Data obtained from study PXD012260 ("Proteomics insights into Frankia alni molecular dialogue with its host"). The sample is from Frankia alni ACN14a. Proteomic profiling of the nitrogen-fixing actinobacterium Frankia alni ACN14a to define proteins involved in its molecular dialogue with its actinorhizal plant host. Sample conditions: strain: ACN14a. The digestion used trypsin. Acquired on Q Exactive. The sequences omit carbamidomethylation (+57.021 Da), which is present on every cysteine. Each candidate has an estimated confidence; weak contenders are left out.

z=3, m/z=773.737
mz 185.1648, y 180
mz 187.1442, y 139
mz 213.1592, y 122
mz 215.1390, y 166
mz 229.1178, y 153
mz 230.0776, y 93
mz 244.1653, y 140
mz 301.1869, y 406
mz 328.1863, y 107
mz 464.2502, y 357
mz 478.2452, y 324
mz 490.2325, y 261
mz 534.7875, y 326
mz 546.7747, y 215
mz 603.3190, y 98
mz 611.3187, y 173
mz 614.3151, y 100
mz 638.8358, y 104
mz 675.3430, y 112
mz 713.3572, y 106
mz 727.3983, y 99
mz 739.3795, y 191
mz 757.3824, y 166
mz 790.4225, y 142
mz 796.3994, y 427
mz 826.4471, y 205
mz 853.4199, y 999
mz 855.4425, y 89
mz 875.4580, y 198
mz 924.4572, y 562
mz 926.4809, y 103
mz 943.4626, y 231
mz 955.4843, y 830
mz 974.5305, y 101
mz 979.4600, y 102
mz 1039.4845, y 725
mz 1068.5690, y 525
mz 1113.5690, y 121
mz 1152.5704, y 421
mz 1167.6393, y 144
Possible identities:
1. AAAQKQDLELVLDAGGGAFYGPK	99%
Mods: none
Formula: C104H163N27O33
Backbone bonds with an ion: 14 of 22
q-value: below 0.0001
From protein: Threonine--tRNA ligase (thrS, Q0RFD7)
Protein's organism: Frankia alni
Peak annotations:
mz 185.1648, y 180, ann internal LV-CO
mz 187.1442, y 139, ann ?
mz 213.1592, y 122, ann internal LV
mz 215.1390, y 166, ann ?
mz 229.1178, y 153, ann internal DL
mz 230.0776, y 93, ann ?
mz 244.1653, y 140, ann y(2)
mz 301.1869, y 406, ann y(3)
mz 328.1863, y 107, ann internal VLD
mz 464.2502, y 357, ann y(4)
mz 478.2452, y 324, ann b(9)++
mz 490.2325, y 261, ann ?
mz 534.7875, y 326, ann b(10)++
mz 546.7747, y 215, ann ?
mz 603.3190, y 98, ann ?
mz 611.3187, y 173, ann y(5)
mz 614.3151, y 100, ann ?
mz 638.8358, y 104, ann ?
mz 675.3430, y 112, ann ?
mz 713.3572, y 106, ann b(7)
mz 727.3983, y 99, ann ?
mz 739.3795, y 191, ann y(7)
mz 757.3824, y 166, ann ?
mz 790.4225, y 142, ann ?
mz 796.3994, y 427, ann y(8)
mz 826.4471, y 205, ann b(8)
mz 853.4199, y 999, ann y(9)
mz 855.4425, y 89, ann ?
mz 875.4580, y 198, ann ?
mz 924.4572, y 562, ann y(10)
mz 926.4809, y 103, ann ?
mz 943.4626, y 231, ann ?
mz 955.4843, y 830, ann b(9)
mz 974.5305, y 101, ann ?
mz 979.4600, y 102, ann ?
mz 1039.4845, y 725, ann y(11)
mz 1068.5690, y 525, ann b(10)
mz 1113.5690, y 121, ann ?
mz 1152.5704, y 421, ann y(12)
mz 1167.6393, y 144, ann b(11)